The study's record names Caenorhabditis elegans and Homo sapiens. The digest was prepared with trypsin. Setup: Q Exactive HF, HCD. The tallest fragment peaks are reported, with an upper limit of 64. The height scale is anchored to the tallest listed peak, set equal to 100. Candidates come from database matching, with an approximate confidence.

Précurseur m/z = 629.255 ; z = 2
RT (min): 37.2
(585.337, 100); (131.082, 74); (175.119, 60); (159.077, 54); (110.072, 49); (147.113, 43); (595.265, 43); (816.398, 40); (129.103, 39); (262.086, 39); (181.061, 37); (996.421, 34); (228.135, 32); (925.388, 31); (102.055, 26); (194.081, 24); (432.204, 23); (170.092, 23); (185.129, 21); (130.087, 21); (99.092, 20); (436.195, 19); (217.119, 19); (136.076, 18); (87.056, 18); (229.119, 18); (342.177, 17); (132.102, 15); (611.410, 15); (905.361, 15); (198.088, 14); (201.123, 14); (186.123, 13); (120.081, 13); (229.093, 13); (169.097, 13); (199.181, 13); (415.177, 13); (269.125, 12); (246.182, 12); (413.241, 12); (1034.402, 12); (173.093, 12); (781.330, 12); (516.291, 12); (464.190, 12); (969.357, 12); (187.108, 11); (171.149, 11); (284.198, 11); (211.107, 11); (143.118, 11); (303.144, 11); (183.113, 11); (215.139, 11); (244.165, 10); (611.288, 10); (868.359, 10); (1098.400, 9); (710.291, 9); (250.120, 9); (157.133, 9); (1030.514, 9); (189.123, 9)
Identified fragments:
- a1, 87.056
- Imm-Y, 136.076
- y1, 175.119
- b2-CH4SO, 198.088
- b2, 262.086
- b3-CH4SO, 269.125
- y3-NH3, 415.177
- y3, 432.204
- y4, 595.265
- y5, 710.291
- y6, 781.330
- y7, 868.359
- y8, 925.388
- y9, 996.421
First choice: NM[Oxidation]AGSADYPC[Carbamidomethyl]R, probability 0.99
Elemental formula: C49H76N16O19S2
Theoretical neutral mass: 1256.4914 Da
Matched intensity: 25%
Bonds covered: 8 of 10
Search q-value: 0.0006
Protein: Transmembrane 9 superfamily member (CELE_Y41D4A.4, U4PRX8)
Residues: 410-420
Organism: Caenorhabditis elegans
Neutral mass: 1256.495 Da
Residues whose order the peaks leave open: N1-M2, P9-C10